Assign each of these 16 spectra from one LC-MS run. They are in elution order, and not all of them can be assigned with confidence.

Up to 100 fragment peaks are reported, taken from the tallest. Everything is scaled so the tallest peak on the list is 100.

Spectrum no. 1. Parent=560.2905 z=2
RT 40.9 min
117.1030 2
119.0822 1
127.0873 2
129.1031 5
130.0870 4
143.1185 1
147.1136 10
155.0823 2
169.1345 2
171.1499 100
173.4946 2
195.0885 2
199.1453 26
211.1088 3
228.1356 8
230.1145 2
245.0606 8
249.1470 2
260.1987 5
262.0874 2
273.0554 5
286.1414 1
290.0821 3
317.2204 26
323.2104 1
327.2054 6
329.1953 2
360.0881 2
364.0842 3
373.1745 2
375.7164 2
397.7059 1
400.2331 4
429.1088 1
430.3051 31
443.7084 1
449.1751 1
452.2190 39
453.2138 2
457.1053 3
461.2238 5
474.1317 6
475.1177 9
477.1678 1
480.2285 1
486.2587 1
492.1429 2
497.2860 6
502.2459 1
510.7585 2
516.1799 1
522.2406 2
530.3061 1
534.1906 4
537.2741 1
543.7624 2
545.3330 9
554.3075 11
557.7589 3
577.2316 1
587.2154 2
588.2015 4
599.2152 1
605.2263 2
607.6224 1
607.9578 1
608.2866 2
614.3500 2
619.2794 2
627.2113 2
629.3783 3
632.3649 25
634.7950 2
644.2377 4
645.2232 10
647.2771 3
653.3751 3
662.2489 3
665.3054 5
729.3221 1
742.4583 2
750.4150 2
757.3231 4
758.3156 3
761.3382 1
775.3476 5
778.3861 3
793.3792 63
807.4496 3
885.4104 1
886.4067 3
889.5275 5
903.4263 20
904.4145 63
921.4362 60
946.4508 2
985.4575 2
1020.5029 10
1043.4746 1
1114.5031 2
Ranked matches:
#1 VVQC(+58.01)SDLGLK: secure, 99%
Peak annotations:
171.1499 → a2
793.3792 → y7
904.4145 → y8-NH3
921.4362 → y8
452.2190 → y8-H2O++
430.3051 → y4
317.2204 → y3
199.1453 → b2
632.3649 → y6
903.4263 → y8-H2O
1020.5029 → y9
147.1136 → y1
545.3330 → y5
228.1356 → internal VQ
327.2054 → b3
260.1987 → y2
461.2238 → y8++
129.1031 → y1-H2O
130.0870 → y1-NH3
364.0842 → internal C(+58.01)SD
290.0821 → internal QC(+58.01)
492.1429 → internal QC(+58.01)SD
373.1745 → internal SDLG
262.0874 → internal QC(+58.01)-CO
614.3500 → y6-H2O
510.7585 → y9++
477.1678 → internal C(+58.01)SDL
286.1414 → internal DLG
502.2459 → y9-NH3++

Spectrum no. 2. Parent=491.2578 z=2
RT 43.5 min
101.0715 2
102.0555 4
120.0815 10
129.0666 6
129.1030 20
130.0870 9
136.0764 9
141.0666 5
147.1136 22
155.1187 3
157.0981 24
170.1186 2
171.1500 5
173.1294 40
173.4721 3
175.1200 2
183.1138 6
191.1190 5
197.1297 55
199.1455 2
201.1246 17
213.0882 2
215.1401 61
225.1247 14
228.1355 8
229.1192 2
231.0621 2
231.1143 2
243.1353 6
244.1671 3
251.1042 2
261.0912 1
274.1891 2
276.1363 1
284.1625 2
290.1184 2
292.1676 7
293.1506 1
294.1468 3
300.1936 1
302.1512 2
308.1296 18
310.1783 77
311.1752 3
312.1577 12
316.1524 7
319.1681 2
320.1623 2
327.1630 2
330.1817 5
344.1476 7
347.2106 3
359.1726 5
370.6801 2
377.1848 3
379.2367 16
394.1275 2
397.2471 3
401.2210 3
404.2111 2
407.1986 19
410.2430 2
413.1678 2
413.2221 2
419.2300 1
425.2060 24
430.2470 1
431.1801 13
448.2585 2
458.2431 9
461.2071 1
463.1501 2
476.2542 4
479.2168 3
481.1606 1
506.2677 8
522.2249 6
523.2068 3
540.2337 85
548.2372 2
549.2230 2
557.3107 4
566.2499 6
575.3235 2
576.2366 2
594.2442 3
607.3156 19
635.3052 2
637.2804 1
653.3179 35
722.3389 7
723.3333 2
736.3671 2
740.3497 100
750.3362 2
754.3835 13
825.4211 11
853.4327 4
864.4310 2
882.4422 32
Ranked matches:
#1 VGAFTVVC(+58.01)K: secure, 99%
Peak annotations:
882.4422 → y8
157.0981 → b2
147.1136 → y1
129.1030 → a2
607.3156 → y5
407.1986 → y3
308.1296 → y2
754.3835 → y6
825.4211 → y7
120.0815 → immonium F
130.0870 → y1-NH3
458.2431 → b5-H2O
228.1355 → b3
506.2677 → y4
476.2542 → b5
557.3107 → b6-H2O
377.1848 → internal GAFT
290.1184 → y2-H2O
864.4310 → y8-H2O
320.1623 → internal AFT
736.3671 → y6-H2O
302.1512 → internal AFT-H2O
448.2585 → a5
575.3235 → b6
404.2111 → y7-H2O++
300.1936 → internal TVV
461.2071 → internal TVVC(+58.01)
276.1363 → internal GAF
419.2300 → internal AFTV

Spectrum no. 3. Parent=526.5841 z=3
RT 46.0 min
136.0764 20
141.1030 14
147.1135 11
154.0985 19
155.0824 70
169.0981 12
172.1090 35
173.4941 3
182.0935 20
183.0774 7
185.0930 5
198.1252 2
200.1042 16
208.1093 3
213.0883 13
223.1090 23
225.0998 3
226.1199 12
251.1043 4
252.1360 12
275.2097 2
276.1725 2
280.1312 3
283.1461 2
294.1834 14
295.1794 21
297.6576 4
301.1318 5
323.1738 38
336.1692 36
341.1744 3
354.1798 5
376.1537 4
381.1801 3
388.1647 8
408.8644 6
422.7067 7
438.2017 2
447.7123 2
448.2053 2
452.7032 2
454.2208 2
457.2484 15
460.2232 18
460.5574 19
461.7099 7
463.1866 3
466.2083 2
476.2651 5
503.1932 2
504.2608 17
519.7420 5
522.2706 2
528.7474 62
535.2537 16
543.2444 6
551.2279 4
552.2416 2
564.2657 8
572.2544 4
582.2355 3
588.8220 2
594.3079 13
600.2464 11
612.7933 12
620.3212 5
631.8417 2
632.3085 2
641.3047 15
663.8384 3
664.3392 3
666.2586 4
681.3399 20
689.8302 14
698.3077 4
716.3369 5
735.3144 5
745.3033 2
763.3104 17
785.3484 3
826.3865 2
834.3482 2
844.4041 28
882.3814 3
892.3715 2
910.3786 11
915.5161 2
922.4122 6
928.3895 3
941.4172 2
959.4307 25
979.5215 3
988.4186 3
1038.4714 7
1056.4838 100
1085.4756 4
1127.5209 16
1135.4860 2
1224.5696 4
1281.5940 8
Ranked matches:
#1 QAPGPAPDYSHYFK: secure, 99%
Peak annotations:
1056.4838 → y8
155.0824 → internal PG
528.7474 → y8++
323.1738 → internal APGP
336.1692 → b4-H2O
172.1090 → a2
844.4041 → y6
959.4307 → y7
223.1090 → internal YS-CO
182.0935 → b2-H2O
136.0764 → immonium Y
681.3399 → y5
460.5574 → y12+++ M+1
460.2232 → y12+++
763.3104 → internal PDYSHY
504.2608 → b6-H2O
200.1042 → b2
535.2537 → internal PGPAPD
1127.5209 → y9
457.2484 → y3
641.3047 → y11++
689.8302 → y12++
141.1030 → internal AP-CO
294.1834 → y2
594.3079 → y4
213.0883 → internal PD
169.0981 → internal AP
226.1199 → internal APG
612.7933 → y10++
252.1360 → internal PGP
147.1135 → y1
600.2464 → internal PDYSH
388.1647 → internal YSH
564.2657 → y9++
1281.5940 → y11
422.7067 → y6++
183.0774 → b2-NH3
1038.4714 → y8-H2O
301.1318 → internal HY
185.0930 → internal PD-CO
519.7420 → y8-H2O++
716.3369 → b8-H2O
354.1798 → b4
1224.5696 → y10
251.1043 → internal YS
297.6576 → y4++
551.2279 → internal YSHY
376.1537 → internal PDY
341.1744 → y5++
280.1312 → b3-NH3
463.1866 → internal PDYS
381.1801 → internal PAPD
225.0998 → internal SH
503.1932 → internal DYSH
826.3865 → y6-H2O
276.1725 → y2-H2O
941.4172 → y7-H2O
522.2706 → b6

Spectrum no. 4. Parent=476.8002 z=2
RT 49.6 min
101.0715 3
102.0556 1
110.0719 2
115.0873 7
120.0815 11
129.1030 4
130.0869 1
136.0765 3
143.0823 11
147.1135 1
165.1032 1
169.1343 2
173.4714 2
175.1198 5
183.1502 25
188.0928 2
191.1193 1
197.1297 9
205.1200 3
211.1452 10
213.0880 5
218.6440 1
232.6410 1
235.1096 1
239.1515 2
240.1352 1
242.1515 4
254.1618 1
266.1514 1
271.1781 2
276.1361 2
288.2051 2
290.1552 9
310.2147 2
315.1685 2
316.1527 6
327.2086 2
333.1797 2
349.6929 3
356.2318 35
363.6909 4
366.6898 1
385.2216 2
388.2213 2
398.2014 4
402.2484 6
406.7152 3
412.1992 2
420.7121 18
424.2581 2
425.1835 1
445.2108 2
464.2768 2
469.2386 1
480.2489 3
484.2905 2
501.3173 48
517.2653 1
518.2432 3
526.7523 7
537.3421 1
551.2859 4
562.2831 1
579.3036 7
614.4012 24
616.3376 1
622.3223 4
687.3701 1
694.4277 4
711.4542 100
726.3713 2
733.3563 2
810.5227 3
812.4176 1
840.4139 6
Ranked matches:
#1 AAVPIVNLR: secure, 99%
Peak annotations:
711.4542 → y6
501.3173 → y4
356.2318 → y6++
183.1502 → internal PI-CO
614.4012 → y5
143.0823 → b2
211.1452 → internal PI
197.1297 → internal VP
115.0873 → a2
402.2484 → y3
175.1198 → y1
242.1515 → b3
694.4277 → y6-NH3
810.5227 → y7
424.2581 → internal PIVN
385.2216 → y3-NH3
310.2147 → internal VPI
169.1343 → internal VP-CO
288.2051 → y2
484.2905 → y4-NH3
271.1781 → y2-NH3
537.3421 → internal PIVNL

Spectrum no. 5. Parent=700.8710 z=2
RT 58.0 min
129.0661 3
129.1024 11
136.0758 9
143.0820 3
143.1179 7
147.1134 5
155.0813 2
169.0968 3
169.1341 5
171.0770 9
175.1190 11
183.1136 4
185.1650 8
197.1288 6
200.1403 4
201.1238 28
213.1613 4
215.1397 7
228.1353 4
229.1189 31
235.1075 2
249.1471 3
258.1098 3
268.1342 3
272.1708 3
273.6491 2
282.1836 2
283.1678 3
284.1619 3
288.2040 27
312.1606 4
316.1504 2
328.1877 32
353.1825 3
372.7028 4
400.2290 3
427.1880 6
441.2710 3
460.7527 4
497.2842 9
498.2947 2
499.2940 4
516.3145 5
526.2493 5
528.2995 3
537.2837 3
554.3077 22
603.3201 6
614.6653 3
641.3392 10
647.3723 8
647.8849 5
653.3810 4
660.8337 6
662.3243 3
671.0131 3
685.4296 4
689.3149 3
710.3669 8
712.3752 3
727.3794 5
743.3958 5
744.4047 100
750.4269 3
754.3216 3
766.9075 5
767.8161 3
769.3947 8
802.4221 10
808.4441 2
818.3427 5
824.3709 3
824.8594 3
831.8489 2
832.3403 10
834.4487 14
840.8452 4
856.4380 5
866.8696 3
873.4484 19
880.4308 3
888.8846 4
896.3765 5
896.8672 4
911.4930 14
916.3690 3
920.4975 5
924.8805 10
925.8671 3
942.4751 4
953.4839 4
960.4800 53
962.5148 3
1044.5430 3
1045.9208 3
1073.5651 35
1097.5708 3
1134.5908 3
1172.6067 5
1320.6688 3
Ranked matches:
#1 DLVLSEPGSQSLR: secure, 99%
Peak annotations:
744.4047 → y7
960.4800 → y9
1073.5651 → y10
328.1877 → b3
229.1189 → b2
201.1238 → a2
288.2040 → y2
873.4484 → y8
175.1190 → y1
185.1650 → internal LV-CO
1172.6067 → y11
727.3794 → y7-NH3
942.4751 → y9-H2O
372.7028 → y7++
213.1613 → internal LV
441.2710 → b4
528.2995 → b5
537.2837 → y10++
880.4308 → b9-H2O
155.0813 → internal PG

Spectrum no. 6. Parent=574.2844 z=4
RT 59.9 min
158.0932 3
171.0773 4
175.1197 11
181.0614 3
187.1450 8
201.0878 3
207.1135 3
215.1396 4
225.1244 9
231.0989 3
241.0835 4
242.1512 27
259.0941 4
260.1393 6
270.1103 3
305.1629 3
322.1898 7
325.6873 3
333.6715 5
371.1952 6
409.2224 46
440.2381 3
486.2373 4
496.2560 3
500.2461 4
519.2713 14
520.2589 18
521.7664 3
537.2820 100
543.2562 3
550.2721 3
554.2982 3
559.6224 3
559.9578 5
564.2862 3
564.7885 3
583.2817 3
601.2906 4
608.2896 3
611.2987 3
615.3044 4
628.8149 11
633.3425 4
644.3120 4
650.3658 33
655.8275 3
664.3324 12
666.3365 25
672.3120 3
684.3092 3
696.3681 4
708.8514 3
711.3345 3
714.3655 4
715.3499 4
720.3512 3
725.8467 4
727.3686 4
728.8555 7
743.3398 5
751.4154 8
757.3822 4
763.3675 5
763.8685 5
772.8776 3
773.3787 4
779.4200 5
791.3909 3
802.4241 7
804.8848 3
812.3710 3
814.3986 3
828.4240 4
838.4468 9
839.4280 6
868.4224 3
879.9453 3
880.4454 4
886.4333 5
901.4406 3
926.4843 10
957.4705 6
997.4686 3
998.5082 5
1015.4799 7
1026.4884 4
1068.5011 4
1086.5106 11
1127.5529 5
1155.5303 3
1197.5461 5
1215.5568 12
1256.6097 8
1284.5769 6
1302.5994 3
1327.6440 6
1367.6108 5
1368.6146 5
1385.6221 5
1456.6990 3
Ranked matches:
#1 LQEETLQREEAESTLQSFR: secure, 99%
Peak annotations:
537.2820 → y4
409.2224 → y3
650.3658 → y5
242.1512 → b2
520.2589 → y4-NH3
519.2713 → y4-H2O
664.3324 → b11++
628.8149 → b10++
175.1197 → y1
225.1244 → b2-NH3
838.4468 → y7
187.1450 → internal TL-CO
751.4154 → y6
1256.6097 → b10
322.1898 → y2
728.8555 → b12++
371.1952 → b3
1327.6440 → b11
260.1393 → y4-H2O++
763.8685 → b13-H2O++ M+1
763.3675 → b13-H2O++
215.1396 → internal TL
241.0835 → internal EE-H2O
601.2906 → b5
259.0941 → internal EE
714.3655 → b6
696.3681 → b6-H2O
486.2373 → internal REEA
633.3425 → y5-NH3
583.2817 → b5-H2O
564.7885 → b9++ M+1
655.8275 → b11-NH3++
543.2562 → internal QREE
325.6873 → y5++
201.0878 → internal EA
158.0932 → y1-NH3
305.1629 → y2-NH3
564.2862 → b9++
1456.6990 → b12
231.0989 → internal ET

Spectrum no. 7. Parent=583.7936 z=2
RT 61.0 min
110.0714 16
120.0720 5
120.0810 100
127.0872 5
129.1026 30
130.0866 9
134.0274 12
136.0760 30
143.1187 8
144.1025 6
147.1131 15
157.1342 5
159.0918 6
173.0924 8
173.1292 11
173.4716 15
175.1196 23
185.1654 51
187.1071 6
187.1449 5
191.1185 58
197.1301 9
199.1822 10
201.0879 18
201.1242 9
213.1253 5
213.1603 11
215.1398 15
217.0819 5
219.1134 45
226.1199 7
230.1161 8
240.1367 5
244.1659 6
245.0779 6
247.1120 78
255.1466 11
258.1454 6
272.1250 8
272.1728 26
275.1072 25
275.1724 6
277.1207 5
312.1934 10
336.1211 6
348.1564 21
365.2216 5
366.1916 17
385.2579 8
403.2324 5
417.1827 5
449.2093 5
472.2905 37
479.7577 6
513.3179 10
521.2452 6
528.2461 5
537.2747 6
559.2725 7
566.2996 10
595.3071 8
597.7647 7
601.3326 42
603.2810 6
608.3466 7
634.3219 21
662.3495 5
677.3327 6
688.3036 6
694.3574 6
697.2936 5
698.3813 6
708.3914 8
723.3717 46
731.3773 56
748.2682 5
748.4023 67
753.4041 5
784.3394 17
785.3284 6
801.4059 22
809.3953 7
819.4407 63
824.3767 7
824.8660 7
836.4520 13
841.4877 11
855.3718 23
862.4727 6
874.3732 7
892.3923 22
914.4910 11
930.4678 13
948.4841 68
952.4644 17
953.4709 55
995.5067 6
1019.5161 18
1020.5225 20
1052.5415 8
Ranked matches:
#1 FAEAFESIPR: secure, 99%
Peak annotations:
120.0810 → immonium F
948.4841 → y8
748.4023 → y6
819.4407 → y7
191.1185 → a2
731.3773 → y6-NH3
219.1134 → b2
601.3326 → y5
472.2905 → y4
272.1728 → y2
175.1196 → y1
348.1564 → b3
1020.5225 → y9 M+1
201.0879 → internal AE
1019.5161 → y9
366.1916 → y6-NH3++
930.4678 → y8-H2O
255.1466 → y2-NH3
173.1292 → internal SI-CO
201.1242 → internal SI
385.2579 → y3
173.0924 → internal AE-CO
272.1250 → internal AEA
277.1207 → internal FE
217.0819 → internal ES

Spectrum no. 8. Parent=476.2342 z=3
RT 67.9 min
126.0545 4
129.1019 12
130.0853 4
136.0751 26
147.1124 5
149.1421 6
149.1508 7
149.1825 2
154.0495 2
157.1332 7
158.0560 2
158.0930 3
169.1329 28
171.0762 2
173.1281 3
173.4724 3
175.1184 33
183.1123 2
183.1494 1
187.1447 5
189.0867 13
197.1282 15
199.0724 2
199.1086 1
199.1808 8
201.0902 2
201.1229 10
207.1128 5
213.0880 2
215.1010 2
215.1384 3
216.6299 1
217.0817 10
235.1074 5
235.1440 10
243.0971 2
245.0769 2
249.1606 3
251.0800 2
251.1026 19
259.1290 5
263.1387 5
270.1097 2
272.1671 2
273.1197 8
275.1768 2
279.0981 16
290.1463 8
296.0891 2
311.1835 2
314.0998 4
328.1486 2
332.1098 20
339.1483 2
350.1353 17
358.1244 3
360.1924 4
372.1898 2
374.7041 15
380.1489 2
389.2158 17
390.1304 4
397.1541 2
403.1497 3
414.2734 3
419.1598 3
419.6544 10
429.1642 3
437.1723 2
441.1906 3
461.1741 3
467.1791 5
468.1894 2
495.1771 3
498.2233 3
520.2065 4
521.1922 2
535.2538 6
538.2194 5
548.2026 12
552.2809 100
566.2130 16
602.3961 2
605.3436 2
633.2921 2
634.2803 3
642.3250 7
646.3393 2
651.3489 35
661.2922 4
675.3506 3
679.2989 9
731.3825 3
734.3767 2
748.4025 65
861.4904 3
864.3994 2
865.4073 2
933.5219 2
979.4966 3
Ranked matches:
#1 SEDYALPVYVDR: secure, 99%
Peak annotations:
552.2809 → y4
748.4025 → y6
651.3489 → y5
175.1184 → y1
169.1329 → internal PV-CO
136.0751 → immonium Y
332.1098 → b3
251.1026 → internal DY-CO
350.1353 → internal DYA
389.2158 → y3
566.2130 → b5
279.0981 → internal DY
374.7041 → y6++
197.1282 → internal PV
189.0867 → a2
548.2026 → b5-H2O
235.1440 → internal VY-CO
217.0817 → b2
679.2989 → b6
273.1197 → y2-NH3
290.1463 → y2
535.2538 → y4-NH3
235.1074 → internal YA
263.1387 → internal VY
538.2194 → a5
207.1128 → internal YA-CO
467.1791 → a4
661.2922 → b6-H2O
360.1924 → internal PVY
314.0998 → b3-H2O
731.3825 → y6-NH3
158.0930 → y1-NH3
495.1771 → b4
861.4904 → y7
372.1898 → y3-NH3
245.0769 → internal ED
199.0724 → b2-H2O

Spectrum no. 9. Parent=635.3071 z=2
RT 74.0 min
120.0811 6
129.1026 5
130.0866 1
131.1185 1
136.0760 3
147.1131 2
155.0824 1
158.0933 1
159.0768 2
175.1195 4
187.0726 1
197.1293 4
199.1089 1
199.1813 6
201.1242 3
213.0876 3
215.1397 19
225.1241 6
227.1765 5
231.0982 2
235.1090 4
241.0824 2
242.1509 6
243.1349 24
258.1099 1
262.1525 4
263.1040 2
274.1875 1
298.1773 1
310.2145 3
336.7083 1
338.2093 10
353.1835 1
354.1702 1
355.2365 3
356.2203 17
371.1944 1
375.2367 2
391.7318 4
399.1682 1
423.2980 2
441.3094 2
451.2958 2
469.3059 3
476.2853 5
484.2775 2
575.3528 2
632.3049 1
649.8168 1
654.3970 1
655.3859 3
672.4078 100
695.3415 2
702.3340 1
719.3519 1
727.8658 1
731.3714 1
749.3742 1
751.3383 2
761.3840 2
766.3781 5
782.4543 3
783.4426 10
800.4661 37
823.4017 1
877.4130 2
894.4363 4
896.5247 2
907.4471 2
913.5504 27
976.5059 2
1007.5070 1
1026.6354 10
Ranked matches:
#1 DFIQAYEEVR: probable, 90%
Peak annotations:
120.0811 → immonium F
766.3781 → y6
175.1195 → y1
235.1090 → a2
894.4363 → y7
136.0760 → immonium Y
695.3415 → y5
263.1040 → b2
877.4130 → y7-NH3
274.1875 → y2
158.0933 → y1-NH3
Likely co-fragmented peptide: ELLLQPVTISR, charge 2, m/z 634.88; its peaks: b2 243.1349, y2 262.1525, b3 356.2203, y3 375.2367, b4 469.3059, y4 476.2853, y5 575.3528, y6 672.4078, y7 800.4661, y8 913.5504, y9 1026.6354

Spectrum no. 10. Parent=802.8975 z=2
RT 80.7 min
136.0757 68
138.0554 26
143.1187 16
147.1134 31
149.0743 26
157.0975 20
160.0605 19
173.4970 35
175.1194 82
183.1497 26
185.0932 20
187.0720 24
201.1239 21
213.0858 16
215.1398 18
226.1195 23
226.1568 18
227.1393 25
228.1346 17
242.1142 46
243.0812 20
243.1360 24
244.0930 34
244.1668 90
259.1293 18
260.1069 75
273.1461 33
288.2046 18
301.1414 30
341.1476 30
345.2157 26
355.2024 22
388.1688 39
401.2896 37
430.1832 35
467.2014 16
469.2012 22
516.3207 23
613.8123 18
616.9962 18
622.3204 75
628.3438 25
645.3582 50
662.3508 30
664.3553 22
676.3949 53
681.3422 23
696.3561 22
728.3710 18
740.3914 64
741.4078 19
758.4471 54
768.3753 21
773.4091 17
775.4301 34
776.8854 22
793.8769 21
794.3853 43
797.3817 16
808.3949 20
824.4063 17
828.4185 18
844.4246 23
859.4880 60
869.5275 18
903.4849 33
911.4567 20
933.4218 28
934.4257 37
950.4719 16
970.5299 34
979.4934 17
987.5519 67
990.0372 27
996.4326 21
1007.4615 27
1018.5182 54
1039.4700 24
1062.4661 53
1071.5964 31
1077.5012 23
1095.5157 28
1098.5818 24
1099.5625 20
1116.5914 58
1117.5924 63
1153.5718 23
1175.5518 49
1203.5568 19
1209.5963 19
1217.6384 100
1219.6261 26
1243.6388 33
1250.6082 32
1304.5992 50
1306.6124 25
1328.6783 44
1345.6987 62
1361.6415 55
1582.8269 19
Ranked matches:
#1 MQQTEQTLEDILR: secure, 99%
Peak annotations:
1217.6384 → y10
175.1194 → y1
260.1069 → b2
987.5519 → y8
1117.5924 → y9 M+1
1345.6987 → y11
859.4880 → y7
1116.5914 → y9
758.4471 → y6
645.3582 → y5
1328.6783 → y11-NH3
794.3853 → p-NH3++
388.1688 → b3
401.2896 → y3
970.5299 → y8-NH3
1098.5818 → y9-H2O
516.3207 → y4
664.3553 → y11-H2O++
1099.5625 → y9-NH3
243.0812 → b2-NH3
741.4078 → y6-NH3
728.3710 → y12-H2O++
288.2046 → y2

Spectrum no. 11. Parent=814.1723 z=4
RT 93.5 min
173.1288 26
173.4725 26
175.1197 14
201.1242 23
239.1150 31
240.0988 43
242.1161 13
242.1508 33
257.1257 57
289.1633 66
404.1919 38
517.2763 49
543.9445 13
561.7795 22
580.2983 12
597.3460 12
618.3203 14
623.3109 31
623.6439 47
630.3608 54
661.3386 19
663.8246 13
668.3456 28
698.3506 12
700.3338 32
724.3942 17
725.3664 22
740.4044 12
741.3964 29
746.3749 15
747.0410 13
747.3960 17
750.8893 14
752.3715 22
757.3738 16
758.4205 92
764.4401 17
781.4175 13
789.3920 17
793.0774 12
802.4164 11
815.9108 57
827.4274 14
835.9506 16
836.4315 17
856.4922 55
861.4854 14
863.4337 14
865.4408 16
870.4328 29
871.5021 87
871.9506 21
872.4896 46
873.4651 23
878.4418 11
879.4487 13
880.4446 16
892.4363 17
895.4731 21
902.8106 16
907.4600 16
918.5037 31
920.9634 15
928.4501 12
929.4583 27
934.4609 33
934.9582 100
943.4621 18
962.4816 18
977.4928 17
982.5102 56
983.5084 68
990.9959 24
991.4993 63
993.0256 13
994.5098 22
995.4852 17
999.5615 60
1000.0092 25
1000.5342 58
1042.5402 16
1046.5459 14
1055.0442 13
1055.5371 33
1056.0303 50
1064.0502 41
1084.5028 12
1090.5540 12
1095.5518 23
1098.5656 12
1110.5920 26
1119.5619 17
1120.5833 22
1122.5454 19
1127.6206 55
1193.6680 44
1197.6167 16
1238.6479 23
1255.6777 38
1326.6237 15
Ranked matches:
#1 QQPADAAARPGVHETLNEIQQQLQLLDNR: secure, 99%
Peak annotations:
934.9582 → b18-NH3++
758.4205 → y6
871.5021 → y7
289.1633 → y2
991.4993 → b19-NH3++
999.5615 → y8
257.1257 → b2
1127.6206 → y9
630.3608 → y5
1056.0303 → b20-NH3++ M+1
517.2763 → y4
240.0988 → b2-NH3
1064.0502 → b20++
1255.6777 → y10
404.1919 → y3
1055.5371 → b20-NH3++
242.1508 → internal IQ
934.4609 → b18-H2O++
239.1150 → b2-H2O
741.3964 → y6-NH3
870.4328 → b17-NH3++
1110.5920 → y9-NH3
1000.0092 → b19++
990.9959 → b19-H2O++
1238.6479 → y10-NH3
752.3715 → b21+++
943.4621 → b18++
892.4363 → b9-NH3
1119.5619 → b21-NH3++
1042.5402 → y28+++
1046.5459 → y17++
175.1197 → y1
1055.0442 → b20-H2O++
740.4044 → y6-H2O

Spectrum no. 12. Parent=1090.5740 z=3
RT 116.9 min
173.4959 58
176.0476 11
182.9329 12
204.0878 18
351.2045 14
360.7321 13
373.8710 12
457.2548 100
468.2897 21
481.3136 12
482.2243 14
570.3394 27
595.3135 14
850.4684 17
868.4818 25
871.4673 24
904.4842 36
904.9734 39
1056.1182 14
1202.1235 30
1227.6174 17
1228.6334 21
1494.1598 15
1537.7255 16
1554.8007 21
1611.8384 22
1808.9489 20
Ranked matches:
#1 EVATPATVVPTGPELPVGPVMDLQATELPGQR: probable, 90%
Peak annotations:
457.2548 → y4
904.4842 → y17++
570.3394 → y5
868.4818 → b9
871.4673 → y8
1611.8384 → y15
1554.8007 → y14
850.4684 → b9-H2O
595.3135 → internal PTGPEL
351.2045 → internal PVGP
482.2243 → internal PTGPE

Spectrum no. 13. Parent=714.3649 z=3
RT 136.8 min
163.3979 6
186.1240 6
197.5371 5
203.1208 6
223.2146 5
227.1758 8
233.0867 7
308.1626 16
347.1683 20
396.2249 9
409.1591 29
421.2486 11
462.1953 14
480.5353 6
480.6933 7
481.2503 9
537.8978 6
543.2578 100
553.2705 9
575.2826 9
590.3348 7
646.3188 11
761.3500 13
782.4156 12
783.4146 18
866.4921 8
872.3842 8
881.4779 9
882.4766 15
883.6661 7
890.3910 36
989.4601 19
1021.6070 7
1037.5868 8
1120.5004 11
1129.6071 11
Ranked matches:
#1 ILLQGTPVAQMVEDAIDGDR: probable, 90%
Peak annotations:
890.3910 → y8
347.1683 → y3
989.4601 → y9
462.1953 → y4
761.3500 → y7
646.3188 → y6
1120.5004 → y10
396.2249 → internal PVAQ
575.2826 → y5
872.3842 → y8-H2O
227.1758 → b2
1021.6070 → b10

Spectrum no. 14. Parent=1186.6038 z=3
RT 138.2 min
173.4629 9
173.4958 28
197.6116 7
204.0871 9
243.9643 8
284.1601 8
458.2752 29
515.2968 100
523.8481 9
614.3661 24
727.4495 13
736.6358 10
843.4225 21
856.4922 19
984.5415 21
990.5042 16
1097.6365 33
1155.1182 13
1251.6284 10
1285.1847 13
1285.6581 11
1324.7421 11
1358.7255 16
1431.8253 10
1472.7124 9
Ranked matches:
#1 GQLTTDQVFPYPSVLNEDQTQVLQELVGPVSR: probable, 90%
Peak annotations:
515.2968 → y5
1097.6365 → y10
458.2752 → y4
614.3661 → y6
984.5415 → y9
843.4225 → b8
856.4922 → y8
990.5042 → b9
727.4495 → y7
284.1601 → internal PSV

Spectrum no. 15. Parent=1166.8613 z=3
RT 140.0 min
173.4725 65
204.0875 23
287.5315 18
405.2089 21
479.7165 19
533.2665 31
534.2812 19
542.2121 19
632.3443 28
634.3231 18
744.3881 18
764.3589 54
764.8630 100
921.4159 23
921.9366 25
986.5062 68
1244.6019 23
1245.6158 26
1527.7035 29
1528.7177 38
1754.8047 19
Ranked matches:
#1 DGYVQVEEYIADLYSPEPGEEEPAWVQTER: uncertain, 60%
Peak annotations:
764.8630 → y13++ M+1
986.5062 → y8
764.3589 → y13++
1528.7177 → y13 M+1
533.2665 → y4
1527.7035 → y13
632.3443 → y5
1245.6158 → y10 M+1
1244.6019 → y10
405.2089 → y3
542.2121 → internal PGEEE

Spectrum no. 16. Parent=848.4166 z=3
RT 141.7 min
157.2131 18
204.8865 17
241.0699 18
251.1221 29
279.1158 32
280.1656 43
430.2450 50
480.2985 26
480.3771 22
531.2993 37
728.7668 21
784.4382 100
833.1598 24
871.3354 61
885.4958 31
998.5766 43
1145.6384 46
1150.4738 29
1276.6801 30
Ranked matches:
#1 MFYDDAGAPISVMFLTPGVTPWK: probable, 90%
Peak annotations:
784.4382 → y7
871.3354 → b8
430.2450 → y3
1145.6384 → y10
998.5766 → y9
531.2993 → y4
279.1158 → b2
885.4958 → y8
1276.6801 → y11
251.1221 → a2
1150.4738 → b11-H2O

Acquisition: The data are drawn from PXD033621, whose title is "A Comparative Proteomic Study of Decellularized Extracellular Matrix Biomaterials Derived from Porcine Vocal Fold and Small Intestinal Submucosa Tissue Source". Source organism: Sus scrofa. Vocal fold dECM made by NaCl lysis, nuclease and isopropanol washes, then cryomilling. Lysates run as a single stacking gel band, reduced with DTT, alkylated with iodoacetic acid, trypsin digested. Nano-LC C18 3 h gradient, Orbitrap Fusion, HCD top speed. Sample details: material: vocal fold; treatment: decellularized. The proteins underwent trypsin digestion. Spectrometer: Orbitrap Fusion.